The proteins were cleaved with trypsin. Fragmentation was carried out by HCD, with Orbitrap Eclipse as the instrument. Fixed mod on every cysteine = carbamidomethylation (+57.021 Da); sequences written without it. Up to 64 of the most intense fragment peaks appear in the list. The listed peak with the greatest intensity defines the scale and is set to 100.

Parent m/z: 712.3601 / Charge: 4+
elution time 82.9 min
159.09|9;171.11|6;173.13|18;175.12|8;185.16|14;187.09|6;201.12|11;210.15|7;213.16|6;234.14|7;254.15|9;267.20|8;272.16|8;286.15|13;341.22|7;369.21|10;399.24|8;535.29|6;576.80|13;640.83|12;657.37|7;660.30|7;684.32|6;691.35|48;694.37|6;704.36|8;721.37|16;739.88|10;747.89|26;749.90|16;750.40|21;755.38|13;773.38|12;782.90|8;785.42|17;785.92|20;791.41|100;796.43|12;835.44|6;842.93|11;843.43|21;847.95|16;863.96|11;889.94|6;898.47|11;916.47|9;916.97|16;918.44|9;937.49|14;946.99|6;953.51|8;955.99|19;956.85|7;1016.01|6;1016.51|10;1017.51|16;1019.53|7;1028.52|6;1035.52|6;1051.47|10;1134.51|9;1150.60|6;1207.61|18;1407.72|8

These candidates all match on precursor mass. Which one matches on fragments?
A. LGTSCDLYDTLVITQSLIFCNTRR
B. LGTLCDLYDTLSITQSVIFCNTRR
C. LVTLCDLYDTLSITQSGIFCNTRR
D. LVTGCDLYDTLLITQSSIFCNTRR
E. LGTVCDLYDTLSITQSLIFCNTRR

Candidate B: LGTLCDLYDTLSITQSVIFCNTRR. Matched ions (b and y): 3 for A, 14 for B, 3 for C, 2 for D and 3 for E.

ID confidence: 99%
Annotation: 175.12 y1 | 576.80 y9^2 | 640.83 y10^2 | 691.35 y11^2 | 747.89 y12^2 | 791.41 y13^2 | 847.95 y14^2 | 898.47 y15^2 | 955.99 y16^2 | 171.11 b2 | 272.16 b3 | 660.30 b6 | 773.38 b7 | 1051.47 b9 | 782.90 y13-NH3^2 | 946.99 y16-H2O^2 | 1028.52 y17-H2O^2 | 254.15 b3-H2O | 755.38 b7-H2O | 918.44 b8-H2O | 1134.51 b10-H2O | 173.13 int(LS-CO) | 185.16 int(VI-CO) | 201.12 int(LS) | 213.16 int(VI)